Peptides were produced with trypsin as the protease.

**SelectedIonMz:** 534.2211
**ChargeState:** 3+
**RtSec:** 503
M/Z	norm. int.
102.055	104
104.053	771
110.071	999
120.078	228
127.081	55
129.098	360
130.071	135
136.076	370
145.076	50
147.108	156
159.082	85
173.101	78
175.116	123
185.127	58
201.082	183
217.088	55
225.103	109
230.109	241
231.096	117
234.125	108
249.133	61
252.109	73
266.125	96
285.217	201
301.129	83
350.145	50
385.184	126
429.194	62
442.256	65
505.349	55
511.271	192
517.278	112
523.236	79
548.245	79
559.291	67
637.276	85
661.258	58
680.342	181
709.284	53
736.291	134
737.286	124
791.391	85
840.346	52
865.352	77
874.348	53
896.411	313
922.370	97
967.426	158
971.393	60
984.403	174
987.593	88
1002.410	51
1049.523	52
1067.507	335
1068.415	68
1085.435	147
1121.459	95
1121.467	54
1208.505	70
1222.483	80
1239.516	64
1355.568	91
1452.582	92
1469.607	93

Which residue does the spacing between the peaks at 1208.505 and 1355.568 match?
Delta = 147.063; match: phenylalanine (F) (residue mass 147.068).

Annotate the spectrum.
| m/z | ion |
|---|---|
| 385.184 | y3+ +HQT |
| 548.245 | y4+ +Y |
| 840.346 | y6+ +YE |
| 984.403 | y8+ +GS |
| 1121.467 | y9+ +H |
| 1208.505 | y10+ +S |
| 1355.568 | y11+ +F |
| 1469.607 | y12+ +N |
| 102.055 | y1-H2O+ |
| 230.109 | y2-H2O+ |
| 231.096 | y2-NH3+ |
| 1452.582 | y12-NH3+ |
| 104.053 | M immonium |
| 110.071 | H immonium |
| 136.076 | Y immonium |

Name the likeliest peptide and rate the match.
MNFSHGSYEYHQT - 0.99

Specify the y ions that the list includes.
y3, y4, y6, y8, y9, y10, y11 and y12.

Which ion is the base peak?
The peak at m/z 110.071 is assigned to H immonium, which represents the immonium ion of histidine.

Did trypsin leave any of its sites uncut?
The peptide contains none.

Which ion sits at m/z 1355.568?
The m/z 1355.568 peak is y11+, meaning the last 11 residues (FSHGSYEYHQT), charge 1+.